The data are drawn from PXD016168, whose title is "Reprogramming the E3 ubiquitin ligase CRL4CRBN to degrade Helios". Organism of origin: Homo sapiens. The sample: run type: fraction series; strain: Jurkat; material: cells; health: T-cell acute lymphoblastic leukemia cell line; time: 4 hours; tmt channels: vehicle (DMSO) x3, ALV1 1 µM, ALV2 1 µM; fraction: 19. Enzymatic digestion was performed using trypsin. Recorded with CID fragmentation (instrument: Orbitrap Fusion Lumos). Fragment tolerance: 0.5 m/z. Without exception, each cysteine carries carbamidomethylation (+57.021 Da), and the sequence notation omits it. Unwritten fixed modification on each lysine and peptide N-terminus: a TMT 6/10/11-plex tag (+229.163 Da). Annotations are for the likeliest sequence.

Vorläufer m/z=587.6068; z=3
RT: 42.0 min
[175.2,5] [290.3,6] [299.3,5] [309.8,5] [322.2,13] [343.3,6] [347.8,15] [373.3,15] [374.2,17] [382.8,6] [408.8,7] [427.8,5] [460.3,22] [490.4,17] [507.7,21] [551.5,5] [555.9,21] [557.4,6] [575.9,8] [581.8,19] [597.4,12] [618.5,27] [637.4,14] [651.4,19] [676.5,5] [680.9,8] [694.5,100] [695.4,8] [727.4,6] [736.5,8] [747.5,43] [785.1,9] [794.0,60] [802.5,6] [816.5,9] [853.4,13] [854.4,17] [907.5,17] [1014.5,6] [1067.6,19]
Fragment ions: 175.2 [y1] | 290.3 [y2] | 299.3 [y5^2+] | 309.8 [b3^2+] | 343.3 [b1] | 347.8 [y6^2+] | 373.3 [y3] | 427.8 [y7^2+] | 460.3 [y4] | 490.4 [b2] | 507.7 [y8^2+] | 581.8 [prec-H2O^3+] | 597.4 [y5] | 618.5 [b3] | 651.4 [b8^2+] | 676.5 [y6-H2O] | 694.5 [y6] | 695.4 [y6 isotope] | 727.4 [b10-H2O^2+] | 736.5 [b10^2+] | 747.5 [b4] | 785.1 [b11-H2O^2+] | 794.0 [b11^2+] | 854.4 [y7] | 907.5 [b5] | 1014.5 [y8] | 1067.6 [b6]
Leading candidate: LFQECCPHST[Dehydrated]DR, likely / LFQECCPHS[Dehydrated]TDR, unlikely / LFQECCPHSTD[Dehydrated]R, unlikely